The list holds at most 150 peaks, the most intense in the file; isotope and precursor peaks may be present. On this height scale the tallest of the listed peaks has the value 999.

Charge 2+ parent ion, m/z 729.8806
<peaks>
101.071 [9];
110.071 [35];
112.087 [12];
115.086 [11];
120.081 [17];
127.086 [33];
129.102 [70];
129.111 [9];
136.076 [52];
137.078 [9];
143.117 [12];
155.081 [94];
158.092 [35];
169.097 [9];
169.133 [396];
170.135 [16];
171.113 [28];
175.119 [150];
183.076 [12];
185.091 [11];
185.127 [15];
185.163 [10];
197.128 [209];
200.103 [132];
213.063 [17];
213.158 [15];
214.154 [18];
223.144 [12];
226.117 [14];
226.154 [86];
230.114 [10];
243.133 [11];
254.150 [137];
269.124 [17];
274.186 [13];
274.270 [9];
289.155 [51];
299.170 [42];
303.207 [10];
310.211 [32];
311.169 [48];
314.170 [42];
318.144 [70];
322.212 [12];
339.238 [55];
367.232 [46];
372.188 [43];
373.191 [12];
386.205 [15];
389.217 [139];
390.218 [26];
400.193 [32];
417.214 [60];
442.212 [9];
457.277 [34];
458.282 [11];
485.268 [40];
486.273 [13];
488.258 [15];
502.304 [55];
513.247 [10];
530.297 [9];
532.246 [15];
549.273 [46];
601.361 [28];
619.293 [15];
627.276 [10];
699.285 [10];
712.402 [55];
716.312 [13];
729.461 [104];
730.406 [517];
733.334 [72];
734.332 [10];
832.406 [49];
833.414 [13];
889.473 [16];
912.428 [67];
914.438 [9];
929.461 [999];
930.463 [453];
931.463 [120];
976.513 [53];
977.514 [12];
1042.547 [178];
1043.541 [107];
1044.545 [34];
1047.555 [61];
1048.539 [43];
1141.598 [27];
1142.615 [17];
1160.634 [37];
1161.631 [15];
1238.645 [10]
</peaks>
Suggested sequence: YGPVLPVNMANQR, probability 0.99
Modifications: none | Precursor error: +1.2 ppm | Bonds covered: 10 of 12 | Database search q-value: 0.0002 | Order not shown by the fragments: Y1-G2, N11-Q12
Fragment annotation:
y1	175.12
y4	488.26
y5	619.29
y6	733.33
y7	832.41
y8	929.46
y10	1141.60
y11	1238.65
b3	318.14
b4	417.21
b5	530.30
b10	1042.55
y1-NH3	158.09
y3-NH3	400.19
y6-NH3	716.31
y8-NH3	912.43
a4	389.22
a5	502.30
int. GP-CO	127.09
int. GP	155.08
int. PV-CO	169.13
int. VL-CO	185.16
int. PV	197.13
int. VL	213.16
int. GPV	254.15
int. PVL	310.21
int. PVN	311.17
int. GPVL	367.23
int. PVNM	442.21
int. PVNMA	513.25
imm Q	101.07
imm R-NH3	112.09
imm Y	136.08
imm Y iso1	137.08
int. PV-CO iso1	170.14
a4 iso1	390.22
y6 iso1	734.33
y7 iso1	833.41
y8 iso1	930.46
y8 iso2	931.46

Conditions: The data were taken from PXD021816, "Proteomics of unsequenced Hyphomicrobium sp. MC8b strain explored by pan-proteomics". Species: Hyphomicrobium sp. MC8b. Conditions of this sample: strain: MC8b; material: cells; medium: mineral minimal medium; time: exponential phase; genome: PRJEB40967. enzyme=trypsin. Data acquired on Q Exactive HF.